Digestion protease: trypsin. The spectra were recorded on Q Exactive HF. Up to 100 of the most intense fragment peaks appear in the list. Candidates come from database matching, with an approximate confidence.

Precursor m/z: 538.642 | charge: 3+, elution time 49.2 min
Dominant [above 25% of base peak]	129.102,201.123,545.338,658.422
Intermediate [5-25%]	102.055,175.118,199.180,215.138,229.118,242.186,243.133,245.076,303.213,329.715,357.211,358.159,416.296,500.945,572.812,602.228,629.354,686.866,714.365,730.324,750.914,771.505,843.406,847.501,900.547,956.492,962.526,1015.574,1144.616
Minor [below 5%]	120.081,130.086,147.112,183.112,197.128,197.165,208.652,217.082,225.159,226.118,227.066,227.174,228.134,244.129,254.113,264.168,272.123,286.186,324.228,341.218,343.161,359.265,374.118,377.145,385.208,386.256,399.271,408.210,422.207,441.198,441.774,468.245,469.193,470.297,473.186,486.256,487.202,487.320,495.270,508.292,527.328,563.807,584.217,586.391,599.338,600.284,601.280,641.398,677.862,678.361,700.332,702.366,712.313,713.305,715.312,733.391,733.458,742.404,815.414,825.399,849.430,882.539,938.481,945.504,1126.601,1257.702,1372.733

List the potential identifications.
IQKSAGEEIIGVLEK
Assignment confidence: almost certain, 98%
Runners-up: n/a

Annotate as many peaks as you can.
102.055 immonium E | 129.102 y(1)-H2O | 130.086 y(1)-NH3 | 147.112 y(1) | 329.715 y(6)^2+ | 386.256 y(7)^2+ | 422.207 b(8)^2+ | 441.774 y(8)-H2O^2+ | 470.297 y(4)-H2O | 500.945 y(14)^3+ | 527.328 y(5)-H2O | 545.338 y(5) | 563.807 b(11)^2+ | 641.398 y(6)-NH3 | 658.422 y(6) | 678.361 y(13)-NH3^2+ | 714.365 b(7) | 742.404 y(14)-NH3^2+ | 750.914 y(14)^2+ | 771.505 y(7) | 825.399 b(8)-H2O | 843.406 b(8) | 882.539 y(8)-H2O | 900.547 y(8) | 938.481 b(9)-H2O | 956.492 b(9) | 1126.601 b(11)